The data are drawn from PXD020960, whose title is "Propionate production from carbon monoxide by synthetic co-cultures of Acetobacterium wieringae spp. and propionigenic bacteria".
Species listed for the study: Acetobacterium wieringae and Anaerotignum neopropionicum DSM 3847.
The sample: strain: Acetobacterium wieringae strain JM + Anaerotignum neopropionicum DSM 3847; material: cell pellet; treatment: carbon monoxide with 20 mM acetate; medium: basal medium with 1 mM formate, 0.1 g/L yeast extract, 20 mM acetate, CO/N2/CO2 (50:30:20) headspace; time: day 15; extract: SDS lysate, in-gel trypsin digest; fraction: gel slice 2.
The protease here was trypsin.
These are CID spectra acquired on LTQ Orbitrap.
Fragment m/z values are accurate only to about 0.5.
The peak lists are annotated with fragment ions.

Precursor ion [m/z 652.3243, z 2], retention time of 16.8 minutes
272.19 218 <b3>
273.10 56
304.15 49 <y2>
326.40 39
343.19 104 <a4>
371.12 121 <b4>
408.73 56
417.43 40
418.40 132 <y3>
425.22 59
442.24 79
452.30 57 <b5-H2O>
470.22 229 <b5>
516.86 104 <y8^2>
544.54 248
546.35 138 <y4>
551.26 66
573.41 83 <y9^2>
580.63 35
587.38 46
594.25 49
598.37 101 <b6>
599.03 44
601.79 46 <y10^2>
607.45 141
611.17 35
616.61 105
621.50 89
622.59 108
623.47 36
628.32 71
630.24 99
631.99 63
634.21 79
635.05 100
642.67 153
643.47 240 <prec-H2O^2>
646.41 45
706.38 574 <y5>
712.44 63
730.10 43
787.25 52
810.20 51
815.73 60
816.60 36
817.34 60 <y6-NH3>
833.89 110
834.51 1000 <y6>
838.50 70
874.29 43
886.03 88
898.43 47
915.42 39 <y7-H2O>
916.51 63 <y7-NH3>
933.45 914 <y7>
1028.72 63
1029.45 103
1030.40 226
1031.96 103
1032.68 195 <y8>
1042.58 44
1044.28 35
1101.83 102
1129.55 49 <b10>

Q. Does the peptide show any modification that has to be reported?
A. Modified: yes (carbamidomethylation on C7).

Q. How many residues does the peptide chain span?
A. It contains 11 residues.

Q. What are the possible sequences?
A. {"TGIVVQC[+57.0215]QNER": 0.99}